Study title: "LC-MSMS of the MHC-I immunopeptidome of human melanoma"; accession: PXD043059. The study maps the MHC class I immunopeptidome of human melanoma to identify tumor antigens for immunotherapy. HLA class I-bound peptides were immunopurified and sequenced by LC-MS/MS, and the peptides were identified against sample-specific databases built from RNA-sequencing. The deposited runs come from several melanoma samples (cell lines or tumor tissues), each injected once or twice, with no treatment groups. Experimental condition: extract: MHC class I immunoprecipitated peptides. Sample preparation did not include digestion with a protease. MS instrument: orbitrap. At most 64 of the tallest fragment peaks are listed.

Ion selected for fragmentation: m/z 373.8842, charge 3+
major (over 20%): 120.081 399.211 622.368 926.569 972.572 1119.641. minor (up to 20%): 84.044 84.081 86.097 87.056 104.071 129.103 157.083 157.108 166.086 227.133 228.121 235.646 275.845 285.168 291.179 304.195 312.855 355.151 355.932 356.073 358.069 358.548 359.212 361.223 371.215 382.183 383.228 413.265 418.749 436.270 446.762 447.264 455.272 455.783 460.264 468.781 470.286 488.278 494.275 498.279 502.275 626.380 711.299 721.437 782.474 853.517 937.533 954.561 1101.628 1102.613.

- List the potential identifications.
  RQNVKRATF [secure]

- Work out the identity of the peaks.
  imm Q-NH3 (84.044) | imm K-NH3 (84.081) | imm N (87.056) | imm F (120.081) | y1 (166.086) | b2 (285.168) | y6++ (361.223) | a3 (371.215) | b3-NH3 (382.183) | b6-NH3++ (383.228) | b3 (399.211) | b7-NH3++ (418.749) | b8-H2O++ (468.781) | a4 (470.286) | y4 (494.275) | b4 (498.279) | y5 (622.368) | b5 (626.380) | y6 (721.437) | b6 (782.474) | b7 (853.517) | a8 (926.569) | b8-NH3 (937.533) | b8 (954.561) | parent (1119.641)

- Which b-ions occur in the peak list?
  b2, b3, b4, b5, b6, b7 and b8.